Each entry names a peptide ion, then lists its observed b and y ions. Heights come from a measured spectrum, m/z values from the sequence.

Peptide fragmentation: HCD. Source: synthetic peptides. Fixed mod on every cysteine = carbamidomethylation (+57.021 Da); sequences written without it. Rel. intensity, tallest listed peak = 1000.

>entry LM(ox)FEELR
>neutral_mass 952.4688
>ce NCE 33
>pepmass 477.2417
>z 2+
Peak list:
MZ:175.119, I:141, annotation:y1
MZ:261.127, I:74, annotation:b2
MZ:288.203, I:277, annotation:y2
MZ:347.182, I:4, annotation:y5++
MZ:408.195, I:8, annotation:b3
MZ:417.246, I:141, annotation:y3
MZ:420.700, I:12, annotation:y6++
MZ:546.288, I:213, annotation:y4
MZ:666.280, I:3, annotation:b5
MZ:693.357, I:1000, annotation:y5
MZ:840.392, I:123, annotation:y6
$$$$

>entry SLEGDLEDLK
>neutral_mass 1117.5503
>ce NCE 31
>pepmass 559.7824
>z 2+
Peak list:
MZ:147.113, I:188, annotation:y1
MZ:201.123, I:1000, annotation:b2
MZ:260.197, I:272, annotation:y2
MZ:309.179, I:47, annotation:y5++
MZ:330.166, I:85, annotation:b3
MZ:375.224, I:181, annotation:y3
MZ:387.187, I:69, annotation:b4
MZ:459.724, I:12, annotation:y8++
MZ:502.214, I:32, annotation:b5
MZ:504.266, I:159, annotation:y4
MZ:615.298, I:38, annotation:b6
MZ:617.350, I:240, annotation:y5
MZ:732.377, I:109, annotation:y6
MZ:744.341, I:43, annotation:b7
MZ:789.399, I:768, annotation:y7
MZ:918.441, I:928, annotation:y8
MZ:972.452, I:8, annotation:b9
MZ:1031.526, I:9, annotation:y9
$$$$

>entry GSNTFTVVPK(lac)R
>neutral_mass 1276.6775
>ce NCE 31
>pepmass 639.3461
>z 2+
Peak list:
MZ:145.061, I:101, annotation:b2
MZ:175.119, I:903, annotation:y1
MZ:259.104, I:261, annotation:b3
MZ:360.151, I:208, annotation:b4
MZ:472.288, I:833, annotation:y3
MZ:571.356, I:628, annotation:y4
MZ:670.425, I:808, annotation:y5
MZ:707.336, I:18, annotation:b7
MZ:771.472, I:1000, annotation:y6
MZ:806.404, I:52, annotation:b8
MZ:903.457, I:58, annotation:b9
MZ:918.541, I:592, annotation:y7
MZ:1019.588, I:71, annotation:y8
MZ:1133.631, I:29, annotation:y9
$$$$

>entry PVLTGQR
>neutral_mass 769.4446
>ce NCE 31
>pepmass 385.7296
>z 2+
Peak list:
MZ:175.119, I:106, annotation:y1
MZ:197.128, I:455, annotation:b2
MZ:231.127, I:3, annotation:y4++
MZ:287.669, I:5, annotation:y5++
MZ:303.178, I:11, annotation:y2
MZ:310.213, I:51, annotation:b3
MZ:337.203, I:7, annotation:y6++
MZ:360.199, I:94, annotation:y3
MZ:411.260, I:7, annotation:b4
MZ:461.247, I:328, annotation:y4
MZ:574.331, I:1000, annotation:y5
MZ:673.399, I:355, annotation:y6
$$$$

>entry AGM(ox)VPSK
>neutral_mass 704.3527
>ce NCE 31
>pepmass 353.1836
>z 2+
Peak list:
MZ:129.066, I:326, annotation:b2
MZ:147.113, I:350, annotation:y1
MZ:234.145, I:225, annotation:y2
MZ:276.101, I:316, annotation:b3
MZ:289.154, I:131, annotation:y5++
MZ:317.665, I:102, annotation:y6++
MZ:331.198, I:1000, annotation:y3
MZ:375.170, I:37, annotation:b4
MZ:430.266, I:436, annotation:y4
MZ:472.222, I:10, annotation:b5
MZ:559.254, I:20, annotation:b6
MZ:577.301, I:241, annotation:y5
MZ:634.323, I:699, annotation:y6
$$$$

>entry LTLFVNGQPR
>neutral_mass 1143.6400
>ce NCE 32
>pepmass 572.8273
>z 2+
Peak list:
MZ:175.119, I:875, annotation:y1
MZ:215.139, I:517, annotation:b2
MZ:272.172, I:185, annotation:y2
MZ:328.223, I:195, annotation:b3
MZ:400.230, I:94, annotation:y3
MZ:409.219, I:71, annotation:y7++
MZ:457.252, I:397, annotation:y4
MZ:465.761, I:12, annotation:y8++
MZ:475.292, I:65, annotation:b4
MZ:516.285, I:49, annotation:y9++
MZ:571.295, I:639, annotation:y5
MZ:670.363, I:747, annotation:y6
MZ:817.432, I:1000, annotation:y7
MZ:873.483, I:22, annotation:b8
MZ:930.516, I:420, annotation:y8
MZ:1031.563, I:139, annotation:y9
$$$$